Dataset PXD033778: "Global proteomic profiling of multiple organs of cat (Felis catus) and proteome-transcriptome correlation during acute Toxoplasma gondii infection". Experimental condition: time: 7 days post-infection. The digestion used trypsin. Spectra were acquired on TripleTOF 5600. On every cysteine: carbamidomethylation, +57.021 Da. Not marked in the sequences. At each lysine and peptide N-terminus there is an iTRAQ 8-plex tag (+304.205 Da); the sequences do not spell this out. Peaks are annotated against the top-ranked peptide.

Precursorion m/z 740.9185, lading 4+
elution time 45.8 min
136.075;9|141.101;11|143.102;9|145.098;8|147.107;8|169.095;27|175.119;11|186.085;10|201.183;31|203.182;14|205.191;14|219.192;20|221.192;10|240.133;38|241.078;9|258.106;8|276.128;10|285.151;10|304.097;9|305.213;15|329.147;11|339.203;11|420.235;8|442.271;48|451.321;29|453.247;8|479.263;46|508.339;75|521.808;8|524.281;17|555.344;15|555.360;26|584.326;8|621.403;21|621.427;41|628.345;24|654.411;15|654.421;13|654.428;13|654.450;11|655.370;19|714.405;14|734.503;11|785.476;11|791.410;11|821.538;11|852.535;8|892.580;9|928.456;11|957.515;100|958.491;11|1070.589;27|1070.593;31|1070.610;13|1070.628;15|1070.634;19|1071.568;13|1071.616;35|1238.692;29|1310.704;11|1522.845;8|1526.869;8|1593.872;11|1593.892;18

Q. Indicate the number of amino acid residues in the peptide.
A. 23 amino acid residues.

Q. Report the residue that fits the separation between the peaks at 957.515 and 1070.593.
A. For a gap of 113.078, the match is leucine or isoleucine (L/I), with residue mass 113.084.

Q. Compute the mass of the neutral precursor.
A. Taking the proton mass 1.00728 off the m/z and then multiplying by 4 gives 2959.645 Da.

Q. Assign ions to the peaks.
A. y1 +K 451.321, y2 +G 508.339, y3 +L 621.427, y4 +L 734.503, y5 +S 821.538, y6 +A 892.580, b1 +H 442.271, b2 +L 555.360, b3 +V 654.421, b4 +M 785.476, b6 +GD 957.515, b6++ 479.263, b7 +I 1070.593, b8++ +P 584.326, b9 +A 1238.692, b10++ +A 655.370, b12 +VN 1522.845, b13 +A 1593.872, internal PAA 240.133, internal MGD 304.097, internal QEA 329.147, internal PAAV 339.203, internal PAAVN 453.247, internal PAAVNA 524.281, tag ion 305.213

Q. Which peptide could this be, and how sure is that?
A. HLVMGDIPAAVNAFQEAASLLGK (0.99)

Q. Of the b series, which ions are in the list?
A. b1, b2, b3, b4, b6, b7, b8, b9, b10, b12 and b13.

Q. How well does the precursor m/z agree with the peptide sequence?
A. Calculated m/z: 740.9176; error: +1.2 ppm.

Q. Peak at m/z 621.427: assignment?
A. The ion at m/z 621.427 is y3, corresponding to the last 3 residues (LGK), charge 1+.